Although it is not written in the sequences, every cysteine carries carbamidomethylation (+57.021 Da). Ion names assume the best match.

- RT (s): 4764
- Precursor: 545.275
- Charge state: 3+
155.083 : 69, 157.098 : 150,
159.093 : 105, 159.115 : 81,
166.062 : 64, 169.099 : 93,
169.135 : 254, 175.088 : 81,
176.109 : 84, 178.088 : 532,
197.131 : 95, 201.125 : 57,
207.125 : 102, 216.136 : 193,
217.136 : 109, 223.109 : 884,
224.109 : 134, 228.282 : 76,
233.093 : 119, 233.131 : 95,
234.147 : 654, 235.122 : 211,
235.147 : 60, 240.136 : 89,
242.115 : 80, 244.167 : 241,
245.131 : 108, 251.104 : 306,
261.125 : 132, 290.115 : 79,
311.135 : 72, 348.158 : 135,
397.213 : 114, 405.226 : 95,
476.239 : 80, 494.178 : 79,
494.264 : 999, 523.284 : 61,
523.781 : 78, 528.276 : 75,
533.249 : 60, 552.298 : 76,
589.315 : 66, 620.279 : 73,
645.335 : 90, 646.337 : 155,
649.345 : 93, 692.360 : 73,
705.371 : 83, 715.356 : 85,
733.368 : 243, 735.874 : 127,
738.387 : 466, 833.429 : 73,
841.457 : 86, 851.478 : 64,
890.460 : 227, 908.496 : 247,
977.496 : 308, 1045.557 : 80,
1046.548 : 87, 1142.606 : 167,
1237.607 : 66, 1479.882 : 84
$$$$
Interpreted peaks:
234.15	y2 +SK
397.21	y3 +Y
494.26	y4 +P
738.39	y6 +PF
851.48	y7 +L
908.50	y8 +G
1045.56	y9 +H
523.28	y9^2
1142.61	y10 +P
692.36	y13^2 +GPS
735.87	y14^2 +S
251.10	b2 +YS
1237.61	b12
216.14	y2-H2O
233.09	b2-H2O
290.12	b3-H2O
223.11	a2
155.08	int(GP)
207.13	int(PH-CO)
217.14	int(PF-CO)
233.13	int(PY-CO)
235.12	int(PH)
242.12	int(SGP)
245.13	int(PF)
261.13	int(PY)
348.16	int(PYS)
405.23	int(PHGL)
589.32	int(PSPHGL)
649.35	int(PHGLPF)
523.78	y9^2 iso1
Peptide candidates: {"YSGPSPHGLPFPYSK": "99%"}
Intensity explained: 59%
Cleavages seen: 10 of 14
Order taken from the database: G3-S5, P10-F11, S14-K15

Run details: The sample material stems from Bombyx mori. Sample details: material: whole animal; time: egg, freshly laid (white); stage: egg. Digestion of the proteins employed trypsin. Acquired on Orbitrap Exploris 480 with HCD.